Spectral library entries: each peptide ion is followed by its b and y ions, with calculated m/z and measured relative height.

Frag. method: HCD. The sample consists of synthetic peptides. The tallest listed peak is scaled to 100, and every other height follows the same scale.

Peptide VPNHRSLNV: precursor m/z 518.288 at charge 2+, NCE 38
118.086 7 y1
232.129 10 y2
363.206 12 y6(2+)
420.228 11 y7(2+)
459.749 11 b8(2+)
468.754 68 y8(2+)
588.346 26 y5
725.405 61 y6
839.448 100 y7
936.501 68 y8

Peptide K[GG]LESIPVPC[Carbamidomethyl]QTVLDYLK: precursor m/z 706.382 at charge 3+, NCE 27
147.113 2 y1
356.229 1 b2
391.724 9 b6(2+)
423.260 3 y3
485.272 2 b3
538.287 2 y4
570.292 2 y9(2+)
572.304 2 b4
618.818 100 y10(2+)
651.371 5 y5
685.388 44 b5
716.879 4 y12(2+)
750.440 4 y6
782.441 3 b6
851.487 6 y7
881.509 32 b7
979.546 7 y8
1139.577 5 y9
1236.629 32 y10

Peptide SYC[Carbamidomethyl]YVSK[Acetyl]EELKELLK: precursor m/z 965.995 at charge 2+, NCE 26
147.113 22 y1
251.103 9 b2
260.197 26 y2
373.281 9 y3
411.133 53 b3
574.197 8 b4
673.265 9 b5
760.932 8 y12(2+)
779.858 9 b12(2+)
840.948 76 y13(2+)
872.545 22 y7
1001.588 29 y8
1171.693 24 y9
1258.725 100 y10
1357.794 35 y11
1520.857 11 y12

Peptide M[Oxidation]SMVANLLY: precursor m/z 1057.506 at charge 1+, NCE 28
235.075 5 b2
295.165 4 y2
366.115 32 b3
465.184 28 b4
522.292 1 y4
536.221 29 b5
650.264 34 b6
763.348 100 b7
876.432 27 b8

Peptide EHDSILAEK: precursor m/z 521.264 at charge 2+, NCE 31
147.113 46 y1
267.109 50 b2
276.155 42 y2
347.193 44 y3
382.136 17 b3
456.743 100 y8(2+)
460.277 28 y4
660.393 32 y6
775.420 83 y7

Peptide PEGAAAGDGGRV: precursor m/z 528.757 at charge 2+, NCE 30
227.103 57 b2
284.124 21 b3
355.161 29 b4
388.230 31 y4
426.198 23 b5
470.218 5 b11(2+)
497.235 13 b6
503.257 12 y5
560.279 49 y6
631.316 48 y7
702.353 47 y8
773.390 11 y9
830.411 100 y10
959.454 39 y11

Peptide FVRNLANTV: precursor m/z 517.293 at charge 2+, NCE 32
118.086 19 y1
219.134 41 y2
247.144 5 b2
315.690 9 b5(2+)
333.177 3 y3
351.208 4 b6(2+)
403.245 12 b3
408.230 7 b7(2+)
458.754 10 b8(2+)
517.288 26 b4
630.372 44 b5
701.409 100 b6
787.442 22 y7
815.452 94 b7
886.510 2 y8
916.500 11 b8

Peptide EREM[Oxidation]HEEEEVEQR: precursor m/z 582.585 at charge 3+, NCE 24
175.119 9 y1
286.151 3 b2
303.178 81 y2
350.148 33 b5(2+)
395.190 2 y6(2+)
414.669 100 b6(2+)
432.220 37 y3
479.190 80 b7(2+)
524.233 10 y8(2+)
531.289 43 y4
543.711 64 b8(2+)
562.229 9 b4
592.763 8 y9(2+)
608.233 83 b9(2+)
657.767 30 b10(2+)
660.331 40 y5
666.280 26 y10(2+)
699.288 33 b5
722.288 80 b11(2+)
730.802 3 y11(2+)
786.318 5 b12(2+)
789.374 42 y6
828.331 3 b6
918.416 50 y7
1047.459 13 y8

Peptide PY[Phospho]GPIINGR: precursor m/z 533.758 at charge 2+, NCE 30
175.119 7 y1
232.140 8 y2
341.090 56 b2
346.183 24 y3
398.111 20 b3
459.267 28 y4
572.352 6 y5
608.248 21 b5
669.404 26 y6
721.332 10 b6
726.426 100 y7
835.375 4 b7
969.455 51 y8

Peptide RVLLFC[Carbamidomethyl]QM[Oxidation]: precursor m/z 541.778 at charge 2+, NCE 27
166.053 62 y1
256.177 7 b2
294.112 29 y2
315.210 4 b5(2+)
369.261 29 b3
395.226 5 b6(2+)
454.142 39 y3
482.345 74 b4
601.211 24 y4
629.413 100 b5
714.295 9 y5
789.444 62 b6
827.379 3 y6
917.503 53 b7

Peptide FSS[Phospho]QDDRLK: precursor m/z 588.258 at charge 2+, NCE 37
147.113 29 y1
235.108 27 b2
260.197 11 y2
266.166 3 y4(2+)
323.680 2 y5(2+)
387.709 8 y6(2+)
402.106 2 b3
416.298 60 y3
531.325 100 y4
646.352 97 y5
774.410 77 y6